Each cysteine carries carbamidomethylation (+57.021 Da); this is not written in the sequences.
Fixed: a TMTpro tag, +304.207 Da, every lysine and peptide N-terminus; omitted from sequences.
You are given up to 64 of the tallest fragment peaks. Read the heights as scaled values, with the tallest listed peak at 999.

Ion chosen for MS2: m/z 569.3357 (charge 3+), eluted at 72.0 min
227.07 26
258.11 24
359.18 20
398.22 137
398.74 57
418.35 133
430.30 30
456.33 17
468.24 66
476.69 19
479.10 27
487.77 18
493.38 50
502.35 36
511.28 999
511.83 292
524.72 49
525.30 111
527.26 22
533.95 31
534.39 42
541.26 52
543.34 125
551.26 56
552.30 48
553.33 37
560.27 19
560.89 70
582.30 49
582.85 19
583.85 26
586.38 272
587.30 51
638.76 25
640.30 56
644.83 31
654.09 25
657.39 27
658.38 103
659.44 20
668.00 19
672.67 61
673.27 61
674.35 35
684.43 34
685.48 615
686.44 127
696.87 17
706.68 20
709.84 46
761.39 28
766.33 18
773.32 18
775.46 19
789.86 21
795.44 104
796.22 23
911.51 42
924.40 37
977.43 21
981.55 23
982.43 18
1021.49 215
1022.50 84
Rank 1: LPAVPEHDLAALR (near certain, 99%)
Chemical formula: C71[13C]7H129N19[15N]2O21 | Organism: Streptomyces formicae | Observed mass: 1704.985 Da
Annotation:
227.07 26 ?
258.11 24 ?
359.18 20 y3
398.22 137 y7 2+ or y11 3+
398.74 57 ?
418.35 133 b1
430.30 30 y4
456.33 17 ?
468.24 66 ?
476.69 19 ?
479.10 27 ?
487.77 18 ?
493.38 50 ?
502.35 36 ?
511.28 999 y9 2+
511.83 292 ?
524.72 49 ?
525.30 111 y5-H2O or b7 2+
527.26 22 ?
533.95 31 ?
534.39 42 ?
541.26 52 ?
543.34 125 y5
551.26 56 ?
552.30 48 ?
553.33 37 ?
560.27 19 ?
560.89 70 y10 2+
582.30 49 b8 2+
582.85 19 ?
583.85 26 ?
586.38 272 b3
587.30 51 ?
638.76 25 ?
640.30 56 ?
644.83 31 y12 2+
654.09 25 ?
657.39 27 ?
658.38 103 y6
659.44 20 y6 M+1
668.00 19 ?
672.67 61 ?
673.27 61 ?
674.35 35 ?
684.43 34 ?
685.48 615 b4
686.44 127 b4 M+1
696.87 17 ?
706.68 20 ?
709.84 46 b11 2+
761.39 28 ?
766.33 18 ?
773.32 18 ?
775.46 19 ?
789.86 21 ?
795.44 104 y7
796.22 23 ?
911.51 42 b6
924.40 37 y8
977.43 21 ?
981.55 23 ?
982.43 18 ?
1021.49 215 y9
1022.50 84 y9 M+1

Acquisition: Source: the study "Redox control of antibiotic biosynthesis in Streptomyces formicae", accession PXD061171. Sample species: Streptomyces formicae. Sample details: material: whole-cell biomass; medium: SFM agar; time: 5 days growth. Digestion enzyme: trypsin. Mass spectrometer Orbitrap Eclipse, fragmentation CID. Fragment m/z values are accurate only to about 0.5.